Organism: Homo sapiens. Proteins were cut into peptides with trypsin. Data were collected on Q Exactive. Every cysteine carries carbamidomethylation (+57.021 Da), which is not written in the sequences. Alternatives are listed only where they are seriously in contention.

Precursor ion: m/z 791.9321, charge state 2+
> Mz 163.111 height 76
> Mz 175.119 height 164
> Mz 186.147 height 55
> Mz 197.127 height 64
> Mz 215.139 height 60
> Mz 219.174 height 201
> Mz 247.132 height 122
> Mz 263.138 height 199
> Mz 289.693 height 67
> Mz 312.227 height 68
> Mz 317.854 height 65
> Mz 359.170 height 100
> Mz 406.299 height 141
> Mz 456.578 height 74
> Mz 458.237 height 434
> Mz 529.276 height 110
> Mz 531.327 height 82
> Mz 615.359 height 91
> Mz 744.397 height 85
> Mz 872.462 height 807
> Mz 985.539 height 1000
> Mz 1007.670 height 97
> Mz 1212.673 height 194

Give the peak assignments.
175.119 [y1 +R]; 615.359 [y5]; 744.397 [y6 +E]; 872.462 [y7 +Q]; 985.539 [y8 +I]; 1212.673 [y10 +NL]; 215.139 [a2]

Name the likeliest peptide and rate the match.
ELQNLIQELQQAR
Est. probability: 0.99
Lower-ranked matches: none in contention

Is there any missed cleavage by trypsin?
No missed sites.

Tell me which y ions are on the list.
y1, y5, y6, y7, y8 and y10.